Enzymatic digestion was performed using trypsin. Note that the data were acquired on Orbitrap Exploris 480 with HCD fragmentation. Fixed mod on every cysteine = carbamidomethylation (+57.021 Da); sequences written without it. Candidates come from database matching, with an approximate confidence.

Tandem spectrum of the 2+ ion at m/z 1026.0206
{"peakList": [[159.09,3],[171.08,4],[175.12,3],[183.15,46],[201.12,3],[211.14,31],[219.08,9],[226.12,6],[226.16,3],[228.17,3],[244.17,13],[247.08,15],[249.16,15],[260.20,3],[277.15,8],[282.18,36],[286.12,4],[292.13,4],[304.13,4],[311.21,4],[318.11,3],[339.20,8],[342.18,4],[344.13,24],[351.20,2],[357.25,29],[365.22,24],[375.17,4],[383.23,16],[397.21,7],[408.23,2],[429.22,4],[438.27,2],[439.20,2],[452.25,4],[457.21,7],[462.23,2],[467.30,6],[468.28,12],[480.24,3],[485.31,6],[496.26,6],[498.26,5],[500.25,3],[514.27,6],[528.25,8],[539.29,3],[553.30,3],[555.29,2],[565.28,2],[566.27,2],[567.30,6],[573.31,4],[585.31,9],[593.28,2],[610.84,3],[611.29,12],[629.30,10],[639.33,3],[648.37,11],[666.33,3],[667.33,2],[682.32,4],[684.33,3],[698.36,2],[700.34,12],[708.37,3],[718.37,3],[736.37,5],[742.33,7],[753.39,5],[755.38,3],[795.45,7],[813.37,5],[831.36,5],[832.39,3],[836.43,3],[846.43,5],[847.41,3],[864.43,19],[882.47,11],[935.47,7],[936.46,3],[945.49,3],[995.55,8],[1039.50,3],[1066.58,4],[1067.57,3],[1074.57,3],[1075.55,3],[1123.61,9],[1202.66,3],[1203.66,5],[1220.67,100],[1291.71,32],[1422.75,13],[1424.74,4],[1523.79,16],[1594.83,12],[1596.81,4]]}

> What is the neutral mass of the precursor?
The expression (m/z − 1.00728) × 2 evaluates to 2050.027 Da.

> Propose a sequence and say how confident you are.
DMPIATMAPGALSFYQPLK (confident, 99%)

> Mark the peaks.
y2 = 260.20 | y3 = 357.25 | y4 = 485.31 | y5 = 648.37 | y7 = 882.47 | y8 = 995.55 | y10 = 1123.61 | y11 = 1220.67 | y11(2+) = 610.84 | y12 = 1291.71 | y13 = 1422.75 | y14 = 1523.79 | y15 = 1594.83 | b2 = 247.08 | b3 = 344.13 | b4 = 457.21 | b5 = 528.25 | b6 = 629.30 | y4-H2O = 467.30 | y4-NH3 = 468.28 | y11-H2O = 1202.66 | y14-H2O(2+) = 753.39 | b4-H2O = 439.20 | b6-H2O = 611.29 | b7-H2O = 742.33 | b8-H2O = 813.37 | a2 = 219.08 | a4 = 429.22 | a5 = 500.25 | internal-PI-CO = 183.15 | internal-LS = 201.12 | internal-PI = 211.14 | internal-QP = 226.12 | internal-PIA = 282.18 | internal-ATM-H2O = 286.12 | internal-YQ = 292.13 | internal-ATM = 304.13 | internal-QPL = 339.20 | internal-MPI = 342.18 | internal-ATMA = 375.17 | internal-PIAT = 383.23 | internal-PIATM = 514.27 | internal-PGALSF = 573.31 | internal-PIATMA = 585.31

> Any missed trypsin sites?
Zero missed sites.

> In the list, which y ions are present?
y2, y3, y4, y5, y7, y8, y10, y11, y12, y13, y14 and y15.

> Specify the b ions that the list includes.
b2, b3, b4, b5 and b6.

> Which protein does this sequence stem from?
Vitellogenin (VG, Q27309), residues 1415 to 1433 (not unique: other genes encoding it, 1).